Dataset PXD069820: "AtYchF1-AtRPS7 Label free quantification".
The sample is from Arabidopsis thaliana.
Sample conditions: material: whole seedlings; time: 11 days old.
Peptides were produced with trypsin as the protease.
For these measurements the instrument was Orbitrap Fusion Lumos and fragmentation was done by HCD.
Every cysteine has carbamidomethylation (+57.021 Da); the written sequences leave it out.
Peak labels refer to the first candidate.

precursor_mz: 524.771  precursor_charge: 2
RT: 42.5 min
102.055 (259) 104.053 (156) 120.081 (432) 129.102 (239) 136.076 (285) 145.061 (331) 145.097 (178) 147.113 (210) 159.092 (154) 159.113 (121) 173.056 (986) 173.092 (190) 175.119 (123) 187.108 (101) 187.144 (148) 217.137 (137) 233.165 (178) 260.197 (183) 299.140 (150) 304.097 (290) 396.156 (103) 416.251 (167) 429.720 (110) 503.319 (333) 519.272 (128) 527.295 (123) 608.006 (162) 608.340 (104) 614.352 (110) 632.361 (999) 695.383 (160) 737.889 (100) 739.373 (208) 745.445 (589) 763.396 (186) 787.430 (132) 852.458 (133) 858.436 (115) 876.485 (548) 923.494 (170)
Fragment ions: 102.06: E immonium, 104.05: M immonium, 129.10: y1-H2O, 145.06: a1, 147.11: y1, 173.06: b1, 260.20: y2, 304.10: b2, 503.32: y5, 614.35: y6-H2O, 632.36: y6, 745.45: y7, 876.49: y8
Match: (+43.01)-EMIESGVIK
Match probability: 90%
Other contenders: none
Formula: C44H77N11O16S | Calculated monoisotopic mass: 1047.5270 Da | Explained intensity: 55% | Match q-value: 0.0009 | Neutral mass: 1047.527 Da | Residues whose order the peaks leave open: S5-V7